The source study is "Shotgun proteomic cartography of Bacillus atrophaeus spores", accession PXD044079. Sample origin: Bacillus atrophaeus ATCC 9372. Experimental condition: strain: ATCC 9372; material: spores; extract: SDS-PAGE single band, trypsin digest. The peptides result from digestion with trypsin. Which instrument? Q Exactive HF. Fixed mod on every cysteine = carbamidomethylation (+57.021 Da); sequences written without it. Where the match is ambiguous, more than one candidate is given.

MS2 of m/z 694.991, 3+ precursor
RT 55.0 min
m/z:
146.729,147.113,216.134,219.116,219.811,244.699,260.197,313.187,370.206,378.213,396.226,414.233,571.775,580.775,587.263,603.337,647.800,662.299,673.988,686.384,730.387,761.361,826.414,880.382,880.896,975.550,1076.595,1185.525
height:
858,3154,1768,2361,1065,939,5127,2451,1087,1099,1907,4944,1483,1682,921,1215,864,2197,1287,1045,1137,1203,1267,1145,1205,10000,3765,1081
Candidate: M[Oxidation]VADHQM[Oxidation]LLNHVGDDDLK (0.90)
Formula: C86H139N25O31S2
Calculated monoisotopic mass: 2081.9510 Da
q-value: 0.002
Neutral mass: 2081.951 Da
Order not shown by the fragments: M1-H11, G13-D16
Fragment ions: 260.197 is y2, 147.113 is y1, 219.116 is a2, 662.299 is y6, 761.361 is y7, 587.263 is y5-H2O